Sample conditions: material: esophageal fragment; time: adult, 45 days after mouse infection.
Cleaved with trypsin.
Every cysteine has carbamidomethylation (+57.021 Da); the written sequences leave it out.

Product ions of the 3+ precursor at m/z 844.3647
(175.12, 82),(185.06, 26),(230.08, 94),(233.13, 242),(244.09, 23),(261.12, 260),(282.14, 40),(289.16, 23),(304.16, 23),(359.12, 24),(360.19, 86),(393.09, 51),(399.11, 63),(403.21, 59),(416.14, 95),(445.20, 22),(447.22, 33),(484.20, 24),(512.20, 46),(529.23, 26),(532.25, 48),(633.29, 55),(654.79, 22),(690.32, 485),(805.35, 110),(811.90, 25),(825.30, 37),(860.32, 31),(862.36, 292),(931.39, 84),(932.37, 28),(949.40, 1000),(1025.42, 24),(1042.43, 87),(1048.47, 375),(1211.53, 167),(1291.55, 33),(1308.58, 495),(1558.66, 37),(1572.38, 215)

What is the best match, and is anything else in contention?
DNEGIDSEISYPYVSGDGTENNR
Match probability: 0.99

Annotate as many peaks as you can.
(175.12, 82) [y1],(185.06, 26) [unassigned],(230.08, 94) [b2],(233.13, 242) [int. YP-CO],(244.09, 23) [int. NE],(261.12, 260) [int. YP],(282.14, 40) [unassigned],(289.16, 23) [y2],(304.16, 23) [unassigned],(359.12, 24) [b3],(360.19, 86) [int. PYV],(393.09, 51) [unassigned],(399.11, 63) [b4-NH3],(403.21, 59) [y3],(416.14, 95) [b4],(445.20, 22) [int. IDSE],(447.22, 33) [int. PYVS],(484.20, 24) [unassigned],(512.20, 46) [b5-NH3],(529.23, 26) [b5],(532.25, 48) [y4],(633.29, 55) [y5],(654.79, 22) [y12(2+)],(690.32, 485) [y6],(805.35, 110) [y7],(811.90, 25) [unassigned],(825.30, 37) [unassigned],(860.32, 31) [b8],(862.36, 292) [y8],(931.39, 84) [y9-H2O],(932.37, 28) [y9-NH3],(949.40, 1000) [y9],(1025.42, 24) [unassigned],(1042.43, 87) [b10-H2O],(1048.47, 375) [y10],(1211.53, 167) [y11],(1291.55, 33) [y12-NH3],(1308.58, 495) [y12],(1558.66, 37) [unassigned],(1572.38, 215) [unassigned]

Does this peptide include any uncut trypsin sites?
No missed cleavages.

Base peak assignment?
The ion observed at m/z 949.40 is y9. It represents the last 9 residues (SGDGTENNR), charge 1+.